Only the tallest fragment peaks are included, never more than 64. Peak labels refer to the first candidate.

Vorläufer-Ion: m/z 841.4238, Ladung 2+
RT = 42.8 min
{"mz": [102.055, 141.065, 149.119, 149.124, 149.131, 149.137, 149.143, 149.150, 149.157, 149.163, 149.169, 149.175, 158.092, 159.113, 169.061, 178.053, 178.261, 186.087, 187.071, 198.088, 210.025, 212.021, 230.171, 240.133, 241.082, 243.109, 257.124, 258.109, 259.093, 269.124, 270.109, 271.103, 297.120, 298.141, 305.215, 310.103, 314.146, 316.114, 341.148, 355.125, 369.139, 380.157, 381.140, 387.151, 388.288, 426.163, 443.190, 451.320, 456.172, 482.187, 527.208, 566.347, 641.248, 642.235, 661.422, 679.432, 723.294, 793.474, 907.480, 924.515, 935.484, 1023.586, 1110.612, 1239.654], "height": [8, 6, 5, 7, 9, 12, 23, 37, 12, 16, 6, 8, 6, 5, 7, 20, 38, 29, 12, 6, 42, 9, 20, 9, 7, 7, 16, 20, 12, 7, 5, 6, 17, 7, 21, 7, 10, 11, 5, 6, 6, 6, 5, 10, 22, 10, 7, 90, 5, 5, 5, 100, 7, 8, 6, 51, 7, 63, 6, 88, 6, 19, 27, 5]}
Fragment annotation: y1+ 451.32, y2+ 566.35, y3+ 679.43, y4+ 793.47, y5+ 924.52, y6+ 1023.59, y7+ 1110.61, y8+ 1239.65, b2+ 186.09, b3+ 257.12, b4+ 314.15, b5+ 443.19, y3-H2O+ 661.42, y5-NH3+ 907.48, b2-NH3+ 169.06, b4-NH3+ 297.12, b5-NH3+ 426.16, b7-H2O+ 641.25, b7-NH3+ 642.24, a2+ 158.09, int(GE) 187.07, int(EE-H2O) 241.08, int(NAG) 243.11, int(AGE) 258.11, int(EE) 259.09, int(GEE) 316.11, int(AGEE) 387.15, E immonium 102.06, whole tag 305.22
Peptide: ANAGEESVMNLDK[+304.2071]
P(correct): 99%
Close rivals: n/a
Elemental formula: C63[13C]7H117N17[15N]2O26S; Theoretical neutral mass: 1680.8313 Da; Matched intensity: 63%; Cleavages seen: 11 of 12; Protein: Succinate dehydrogenase [ubiquinone] flavoprotein subunit, mitochondrial (Sdha, Q8K2B3); Residues: 486-498; Taxon: Mus musculus

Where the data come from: The sample is from Mus musculus. Conditions of this sample: material: heart. The protease here was trypsin. Which instrument and fragmentation? Orbitrap Fusion Lumos and HCD.